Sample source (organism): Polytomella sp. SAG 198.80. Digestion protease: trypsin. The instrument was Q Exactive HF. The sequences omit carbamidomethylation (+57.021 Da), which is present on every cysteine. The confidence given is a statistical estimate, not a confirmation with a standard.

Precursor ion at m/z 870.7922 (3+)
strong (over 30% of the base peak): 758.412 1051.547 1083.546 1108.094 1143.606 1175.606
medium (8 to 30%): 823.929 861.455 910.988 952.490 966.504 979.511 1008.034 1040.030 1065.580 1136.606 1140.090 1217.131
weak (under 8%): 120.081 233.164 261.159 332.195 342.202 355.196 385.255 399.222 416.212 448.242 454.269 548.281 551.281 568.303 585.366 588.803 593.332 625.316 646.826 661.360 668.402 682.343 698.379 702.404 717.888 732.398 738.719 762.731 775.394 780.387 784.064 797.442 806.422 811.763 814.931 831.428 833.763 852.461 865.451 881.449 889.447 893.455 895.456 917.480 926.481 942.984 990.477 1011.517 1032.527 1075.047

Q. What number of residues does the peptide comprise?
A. A total of 23 residues.

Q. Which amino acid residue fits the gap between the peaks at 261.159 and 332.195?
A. Gap 71.036: alanine (A), residue mass 71.037.

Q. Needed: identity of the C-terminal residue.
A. The residue is arginine (R).

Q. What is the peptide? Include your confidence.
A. LFAISGHVNRPVTVEEEM[Oxidation]SIPLR (99%)

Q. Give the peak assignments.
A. y19-CH4SO++ (1051.547) | y21-CH4SO++ (1143.606) | y19++ (1083.546) | y20-CH4SO++ (1108.094) | y21++ (1175.606) | y18-CH4SO++ (1008.034) | y18++ (1040.030) | y20++ (1140.090) | y7+ (861.455) | y16-CH4SO++ (910.988) | b3+ (332.195) | y16++ (942.984) | y17++ (1011.517) | y15++ (893.455) | b2+ (261.159) | y7-CH4SO+ (797.442) | a2+ (233.164) | y19-NH3++ (1075.047) | y8+ (990.477) | y3+ (385.255) | y6+ (732.398) | y6-CH4SO+ (668.402) | y5+ (585.366) | imm(F) (120.081)